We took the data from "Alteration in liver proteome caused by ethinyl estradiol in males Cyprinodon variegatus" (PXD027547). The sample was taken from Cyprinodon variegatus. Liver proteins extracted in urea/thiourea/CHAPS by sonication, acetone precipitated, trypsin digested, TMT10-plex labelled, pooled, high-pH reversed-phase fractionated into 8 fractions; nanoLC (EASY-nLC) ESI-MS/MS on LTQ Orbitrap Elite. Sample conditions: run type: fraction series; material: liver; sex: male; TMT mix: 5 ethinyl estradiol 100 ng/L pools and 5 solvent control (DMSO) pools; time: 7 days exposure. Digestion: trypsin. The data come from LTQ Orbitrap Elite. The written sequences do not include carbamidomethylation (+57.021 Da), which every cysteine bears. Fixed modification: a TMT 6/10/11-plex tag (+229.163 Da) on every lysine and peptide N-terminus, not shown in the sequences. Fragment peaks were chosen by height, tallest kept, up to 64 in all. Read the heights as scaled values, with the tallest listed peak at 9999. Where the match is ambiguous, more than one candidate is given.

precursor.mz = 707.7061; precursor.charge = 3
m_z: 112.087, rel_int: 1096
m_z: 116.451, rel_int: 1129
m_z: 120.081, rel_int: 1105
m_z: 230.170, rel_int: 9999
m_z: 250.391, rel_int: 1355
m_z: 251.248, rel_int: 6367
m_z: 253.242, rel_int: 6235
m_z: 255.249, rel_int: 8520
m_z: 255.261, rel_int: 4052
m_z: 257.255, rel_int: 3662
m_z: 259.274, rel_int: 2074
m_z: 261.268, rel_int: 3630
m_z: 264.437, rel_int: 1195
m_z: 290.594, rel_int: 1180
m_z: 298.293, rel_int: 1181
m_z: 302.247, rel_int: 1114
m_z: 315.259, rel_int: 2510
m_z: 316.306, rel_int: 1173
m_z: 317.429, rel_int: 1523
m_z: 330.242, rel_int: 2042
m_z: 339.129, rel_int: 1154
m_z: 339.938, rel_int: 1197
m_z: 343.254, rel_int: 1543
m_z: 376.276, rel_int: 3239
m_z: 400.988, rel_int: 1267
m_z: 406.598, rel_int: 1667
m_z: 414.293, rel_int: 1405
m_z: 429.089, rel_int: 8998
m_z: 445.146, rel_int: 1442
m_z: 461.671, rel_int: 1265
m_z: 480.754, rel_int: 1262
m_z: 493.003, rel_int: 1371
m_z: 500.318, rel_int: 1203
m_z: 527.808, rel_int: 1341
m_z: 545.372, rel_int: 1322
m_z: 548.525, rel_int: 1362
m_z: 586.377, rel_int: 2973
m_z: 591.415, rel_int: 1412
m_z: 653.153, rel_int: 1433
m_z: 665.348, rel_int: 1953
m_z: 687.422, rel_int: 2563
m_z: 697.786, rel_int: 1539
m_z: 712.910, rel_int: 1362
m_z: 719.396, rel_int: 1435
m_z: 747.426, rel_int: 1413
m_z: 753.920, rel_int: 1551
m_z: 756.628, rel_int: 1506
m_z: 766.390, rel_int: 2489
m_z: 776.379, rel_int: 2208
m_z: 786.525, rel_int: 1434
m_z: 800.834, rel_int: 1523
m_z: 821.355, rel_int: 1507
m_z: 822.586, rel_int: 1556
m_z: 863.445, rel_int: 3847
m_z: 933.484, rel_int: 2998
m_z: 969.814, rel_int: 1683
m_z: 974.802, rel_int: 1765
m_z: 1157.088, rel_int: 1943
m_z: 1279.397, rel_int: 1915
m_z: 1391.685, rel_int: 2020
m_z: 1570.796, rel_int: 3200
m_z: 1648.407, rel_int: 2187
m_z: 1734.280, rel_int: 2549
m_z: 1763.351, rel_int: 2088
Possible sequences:
- IATATMDIDPPTECK (very high)
Mods: only the fixed ones; Backbone bonds with an ion: 10 of 14; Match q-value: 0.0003; Protein: Guanidinoacetate N-methyltransferase (A0A3Q2ECD4); Measured neutral mass: 2120.096 Da
Fragment assignments:
230.170	tag ion
315.259	a1
343.254	b1
376.276	y1
414.293	b2
480.754	y6++
586.377	b4
665.348	y3
687.422	b5
766.390	y4
863.445	y5
933.484	b7